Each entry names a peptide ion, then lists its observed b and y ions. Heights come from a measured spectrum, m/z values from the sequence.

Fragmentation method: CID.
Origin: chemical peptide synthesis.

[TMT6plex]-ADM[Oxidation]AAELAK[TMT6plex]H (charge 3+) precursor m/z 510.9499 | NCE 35
(156.077,8) (y1)
(257.171,3) (y2^2)
(292.690,6) (y3^2)
(349.232,15) (y4^2)
(413.753,3) (y5^2)
(416.234,4) (b2)
(449.271,2) (y6^2)
(484.790,7) (y7^2)
(513.335,2) (y2)
(558.308,4) (y8^2)
(563.270,4) (b3)
(584.372,14) (y3)
(634.307,12) (b4)
(688.386,100) (b9^2)
(697.456,6) (y4)
(705.344,5) (b5)
(826.498,3) (y5)
(834.386,16) (b6)
(947.471,2) (b7)
(1018.508,1) (b8)

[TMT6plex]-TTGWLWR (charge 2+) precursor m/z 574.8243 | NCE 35
(175.119,15) (y1)
(331.218,9) (b1)
(361.198,6) (y2)
(432.266,5) (b2)
(474.282,4) (y3)
(489.287,9) (b3)
(660.362,5) (y4)
(675.366,45) (b4)
(717.383,11) (y5)
(788.450,100) (b5)
(818.431,24) (y6)
(974.530,27) (b6)

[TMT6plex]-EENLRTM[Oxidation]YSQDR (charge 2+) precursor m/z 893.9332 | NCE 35
(359.213,11) (b1)
(488.255,21) (b2)
(505.237,11) (y4)
(602.298,11) (b3)
(650.309,11) (y10^2)
(668.300,11) (y5)
(714.830,37) (y11^2)
(715.382,32) (b4)
(806.877,79) (b11^2)
(815.335,21) (y6)
(871.484,26) (b5)
(916.383,5) (y7)
(1612.747,100) (b11)

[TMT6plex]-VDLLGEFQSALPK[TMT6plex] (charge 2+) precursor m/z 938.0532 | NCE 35
(329.239,4) (b1)
(376.276,10) (y1)
(444.266,34) (b2)
(473.328,100) (y2)
(557.350,19) (b3)
(586.413,14) (y3)
(657.450,8) (y4)
(670.434,26) (b4)
(727.455,10) (b5)
(744.482,15) (y5)
(856.498,30) (b6)
(872.540,8) (y6)
(1003.566,15) (b7)
(1019.609,17) (y7)
(1131.625,18) (b8)
(1148.651,5) (y8)
(1205.673,27) (y9)
(1218.657,10) (b9)
(1289.694,26) (b10)
(1318.757,10) (y10)
(1402.778,76) (b11)
(1431.841,18) (y11)
(1546.868,8) (y12)

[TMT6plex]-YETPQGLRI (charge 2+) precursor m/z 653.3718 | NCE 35
(229.658,2) (y4^2)
(288.203,4) (y2)
(342.214,1) (y6^2)
(392.737,2) (y7^2)
(393.234,29) (b1)
(401.287,3) (y3)
(458.309,7) (y4)
(522.276,100) (b2)
(586.367,4) (y5)
(587.825,75) (b8^2)
(623.324,88) (b3)
(683.420,41) (y6)
(720.377,2) (b4)
(784.468,85) (y7)
(848.435,41) (b5)
(905.457,40) (b6)
(913.510,39) (y8)
(1018.541,28) (b7)

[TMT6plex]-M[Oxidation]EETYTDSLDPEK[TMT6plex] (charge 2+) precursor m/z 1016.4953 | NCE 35
(376.276,13) (y1)
(377.206,5) (b1)
(505.318,2) (y2)
(506.248,2) (b2)
(602.371,100) (y3)
(635.291,2) (b3)
(717.398,3) (y4)
(736.339,1) (b4)
(899.402,2) (b5)
(917.514,12) (y6)
(1000.449,5) (b6)
(1032.541,1) (y7)
(1115.476,8) (b7)
(1133.589,2) (y8)
(1296.652,1) (y9)
(1397.700,2) (y10)
(1430.620,16) (b10)
(1527.672,1) (b11)
(1656.715,2) (b12)

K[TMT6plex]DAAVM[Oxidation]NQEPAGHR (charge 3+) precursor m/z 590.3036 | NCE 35
(175.119,2) (y1)
(269.148,8) (y5^2)
(308.187,4) (b4^2)
(312.178,4) (y2)
(357.721,12) (b5^2)
(369.199,10) (y3)
(431.239,14) (b6^2)
(440.236,6) (y4)
(454.720,12) (y8^2)
(473.292,27) (b2)
(488.260,12) (b7^2)
(528.238,43) (y9^2)
(537.289,100) (y5)
(544.329,20) (b3)
(552.289,25) (b8^2)
(577.772,16) (y10^2)
(613.291,2) (y11^2)
(615.366,49) (b4)
(616.811,37) (b9^2)
(648.809,22) (y12^2)
(666.332,37) (y6)
(700.856,4) (b11^2)
(714.435,47) (b5)
(729.366,2) (b12^2)
(794.390,10) (y7)
(797.896,33) (b13^2)
(861.470,12) (b6)
(908.433,22) (y8)
(975.513,4) (b7)
(1055.469,12) (y9)
(1232.614,2) (b9)

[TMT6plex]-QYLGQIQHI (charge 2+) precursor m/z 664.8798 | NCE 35
(269.161,26) (y2)
(358.229,5) (b1)
(397.219,4) (y3)
(510.303,4) (y4)
(521.292,9) (b2)
(599.333,75) (b8^2)
(634.376,17) (b3)
(638.362,1) (y5)
(691.398,5) (b4)
(695.383,5) (y6)
(808.468,3) (y7)
(819.456,42) (b5)
(932.540,44) (b6)
(971.531,4) (y8)
(1060.599,100) (b7)

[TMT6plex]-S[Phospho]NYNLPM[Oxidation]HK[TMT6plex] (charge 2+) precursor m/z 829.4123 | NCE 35
(376.276,24) (y1)
(397.169,9) (b1)
(511.211,2) (b2)
(513.335,16) (y2)
(631.332,2) (y8^2)
(641.778,4) (b8^2)
(660.370,1) (y3)
(674.275,10) (b3)
(757.423,100) (y4)
(788.318,53) (b4)
(870.507,18) (y5)
(901.402,64) (b5)
(984.550,12) (y6)
(998.455,1) (b6)
(1145.490,5) (b7)
(1147.613,7) (y7)
(1261.656,13) (y8)
(1282.549,9) (b8)

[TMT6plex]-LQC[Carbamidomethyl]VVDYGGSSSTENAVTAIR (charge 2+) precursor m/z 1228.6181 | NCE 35
(343.254,1) (b1)
(460.288,2) (y4)
(471.313,12) (b2)
(559.356,2) (y5)
(630.393,11) (y6)
(631.344,15) (b3)
(730.412,20) (b4)
(744.436,13) (y7)
(829.480,18) (b5)
(873.479,3) (y8)
(944.507,100) (b6)
(974.527,3) (y9)
(1061.559,5) (y10)
(1107.571,18) (b7)
(1148.591,12) (y11)
(1164.592,13) (b8)
(1235.623,3) (y12)
(1292.644,8) (y13)
(1308.646,4) (b10)
(1349.666,27) (y14)
(1395.678,2) (b11)
(1482.710,2) (b12)
(1512.729,83) (y15)
(1583.757,2) (b13)
(1627.756,22) (y16)
(1712.800,4) (b14)
(1726.824,14) (y17)
(1825.893,4) (y18)
(1826.843,4) (b15)
(1897.880,3) (b16)
(1985.923,4) (y19)
(1996.948,2) (b17)

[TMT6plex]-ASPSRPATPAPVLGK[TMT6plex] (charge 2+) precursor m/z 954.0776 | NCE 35
(301.207,2) (b1)
(376.276,27) (y1)
(388.239,18) (b2)
(433.297,48) (y2)
(506.324,2) (y8^2)
(546.381,43) (y3)
(547.811,5) (b9^2)
(572.324,5) (b4)
(583.330,2) (b10^2)
(631.856,10) (b11^2)
(645.450,8) (y4)
(681.391,18) (b12^2)
(711.935,18) (y12^2)
(728.425,52) (b5)
(737.933,12) (b13^2)
(742.502,67) (y5)
(760.462,48) (y13^2)
(766.443,12) (b14^2)
(803.978,30) (y14^2)
(813.540,8) (y6)
(825.478,15) (b6)
(896.515,20) (b7)
(910.592,100) (y7)
(997.563,25) (b8)
(1011.640,20) (y8)
(1165.653,43) (b10)
(1179.730,77) (y10)
(1335.831,2) (y11)
(1361.774,32) (b12)
(1422.863,2) (y12)
(1474.858,50) (b13)
(1519.916,25) (y13)
(1531.879,27) (b14)
(1606.948,15) (y14)

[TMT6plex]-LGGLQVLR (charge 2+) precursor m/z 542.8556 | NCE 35
(175.119,32) (y1)
(288.203,3) (y2)
(314.711,1) (y5^2)
(343.254,32) (b1)
(371.732,1) (y7^2)
(387.271,5) (y3)
(400.276,10) (b2)
(457.297,19) (b3)
(515.330,5) (y4)
(570.381,26) (b4)
(628.414,4) (y5)
(685.436,12) (y6)
(698.440,88) (b5)
(742.457,100) (y7)
(797.508,99) (b6)
(910.592,80) (b7)

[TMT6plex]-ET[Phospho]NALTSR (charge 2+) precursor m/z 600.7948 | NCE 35
(175.119,4) (y1)
(262.151,6) (y2)
(331.185,4) (y6^2)
(359.213,13) (b1)
(363.199,19) (y3)
(421.692,2) (y7^2)
(476.283,18) (y4)
(540.227,24) (b2)
(547.320,13) (y5)
(654.270,4) (b3)
(661.363,100) (y6)
(725.307,17) (b4)
(838.391,19) (b5)
(842.377,6) (y7)
(1026.471,4) (b7)

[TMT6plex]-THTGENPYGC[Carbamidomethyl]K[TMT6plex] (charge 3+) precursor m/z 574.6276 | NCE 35
(268.657,3) (y2^2)
(313.677,2) (b4^2)
(376.276,15) (y1)
(378.198,11) (b5^2)
(427.226,95) (y5^2)
(435.219,62) (b6^2)
(468.277,10) (b2)
(484.247,53) (y6^2)
(536.306,24) (y2)
(548.768,14) (y7^2)
(565.277,85) (b8^2)
(593.328,100) (y3)
(626.346,4) (b4)
(627.803,6) (y9^2)
(673.803,8) (b10^2)
(755.389,12) (b5)
(756.391,17) (y4)
(853.444,24) (y5)
(869.431,32) (b6)
(967.487,2) (y6)